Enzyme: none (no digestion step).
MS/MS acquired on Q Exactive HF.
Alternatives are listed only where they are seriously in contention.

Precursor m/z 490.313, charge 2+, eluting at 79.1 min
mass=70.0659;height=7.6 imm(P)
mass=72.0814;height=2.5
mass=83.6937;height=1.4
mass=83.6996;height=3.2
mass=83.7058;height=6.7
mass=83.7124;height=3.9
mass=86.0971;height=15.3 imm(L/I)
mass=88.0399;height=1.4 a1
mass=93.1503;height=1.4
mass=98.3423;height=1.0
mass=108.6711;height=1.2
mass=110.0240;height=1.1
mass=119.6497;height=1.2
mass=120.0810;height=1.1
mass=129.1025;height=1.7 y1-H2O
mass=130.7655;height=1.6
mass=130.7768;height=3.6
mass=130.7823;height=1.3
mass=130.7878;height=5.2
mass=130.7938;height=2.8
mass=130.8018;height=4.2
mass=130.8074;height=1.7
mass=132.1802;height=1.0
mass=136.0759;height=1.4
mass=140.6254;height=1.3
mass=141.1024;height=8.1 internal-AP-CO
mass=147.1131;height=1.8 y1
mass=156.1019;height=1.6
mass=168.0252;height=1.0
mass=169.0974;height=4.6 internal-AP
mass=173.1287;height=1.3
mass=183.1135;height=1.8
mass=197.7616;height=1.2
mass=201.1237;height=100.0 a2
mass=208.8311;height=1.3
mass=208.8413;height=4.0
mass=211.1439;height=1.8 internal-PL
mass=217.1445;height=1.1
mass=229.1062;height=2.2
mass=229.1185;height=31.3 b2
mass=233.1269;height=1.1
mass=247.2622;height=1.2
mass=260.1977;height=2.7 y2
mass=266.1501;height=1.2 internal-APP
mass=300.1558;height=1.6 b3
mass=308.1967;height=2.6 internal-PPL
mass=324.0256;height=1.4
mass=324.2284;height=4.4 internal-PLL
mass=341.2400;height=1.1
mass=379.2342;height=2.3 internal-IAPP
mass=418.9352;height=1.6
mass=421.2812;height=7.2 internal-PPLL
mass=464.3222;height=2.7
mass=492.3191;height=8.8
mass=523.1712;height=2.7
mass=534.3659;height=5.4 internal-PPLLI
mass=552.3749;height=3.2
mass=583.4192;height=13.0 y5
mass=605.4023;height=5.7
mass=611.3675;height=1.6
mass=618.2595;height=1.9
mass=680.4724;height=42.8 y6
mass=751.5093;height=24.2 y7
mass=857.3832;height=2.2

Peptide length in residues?
Residue count: 9.

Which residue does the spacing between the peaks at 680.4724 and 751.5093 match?
Delta = 71.0369; match: alanine (A) (residue mass 71.0371).

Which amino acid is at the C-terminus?
K (lysine).

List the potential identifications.
DIAPPLLIK
Estimated probability: 0.99